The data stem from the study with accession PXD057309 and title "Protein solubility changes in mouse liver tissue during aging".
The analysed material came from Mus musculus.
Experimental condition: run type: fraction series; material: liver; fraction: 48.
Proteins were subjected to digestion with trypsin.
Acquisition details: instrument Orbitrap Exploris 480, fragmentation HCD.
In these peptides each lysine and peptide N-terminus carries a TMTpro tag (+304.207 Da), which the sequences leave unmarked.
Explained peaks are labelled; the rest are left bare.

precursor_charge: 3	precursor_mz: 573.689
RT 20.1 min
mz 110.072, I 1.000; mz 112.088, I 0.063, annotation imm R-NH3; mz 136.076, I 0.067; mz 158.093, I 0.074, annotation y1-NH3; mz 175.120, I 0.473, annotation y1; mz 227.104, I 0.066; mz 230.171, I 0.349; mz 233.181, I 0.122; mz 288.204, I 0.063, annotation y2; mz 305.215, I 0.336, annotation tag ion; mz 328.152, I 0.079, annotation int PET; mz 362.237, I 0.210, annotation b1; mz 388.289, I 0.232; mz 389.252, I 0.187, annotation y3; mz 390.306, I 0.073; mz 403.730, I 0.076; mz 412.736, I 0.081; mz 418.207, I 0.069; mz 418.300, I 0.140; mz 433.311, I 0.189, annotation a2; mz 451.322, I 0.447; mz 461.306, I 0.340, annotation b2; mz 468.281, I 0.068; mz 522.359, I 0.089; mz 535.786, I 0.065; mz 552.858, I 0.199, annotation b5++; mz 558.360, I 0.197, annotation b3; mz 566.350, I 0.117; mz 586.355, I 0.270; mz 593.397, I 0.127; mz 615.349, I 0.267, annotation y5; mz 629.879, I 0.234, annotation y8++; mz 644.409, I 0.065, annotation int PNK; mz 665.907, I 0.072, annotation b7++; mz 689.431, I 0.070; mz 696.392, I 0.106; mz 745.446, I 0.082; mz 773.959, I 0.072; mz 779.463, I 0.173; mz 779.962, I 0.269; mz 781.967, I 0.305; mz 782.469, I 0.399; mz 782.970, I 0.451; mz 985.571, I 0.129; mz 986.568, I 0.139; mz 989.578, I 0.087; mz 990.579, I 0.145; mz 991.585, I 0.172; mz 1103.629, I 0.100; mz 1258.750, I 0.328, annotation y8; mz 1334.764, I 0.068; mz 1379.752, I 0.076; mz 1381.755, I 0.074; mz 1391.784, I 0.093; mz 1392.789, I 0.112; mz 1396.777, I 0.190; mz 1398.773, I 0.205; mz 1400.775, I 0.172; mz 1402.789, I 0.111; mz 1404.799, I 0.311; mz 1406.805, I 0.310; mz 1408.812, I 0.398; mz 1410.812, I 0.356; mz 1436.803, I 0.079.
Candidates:
#1 GVPNKPETLR | 99%
Chemical formula: C64[13C]14H133N17[15N]4O21
Protein's organism: Mus musculus
Measured neutral mass: 1718.045 Da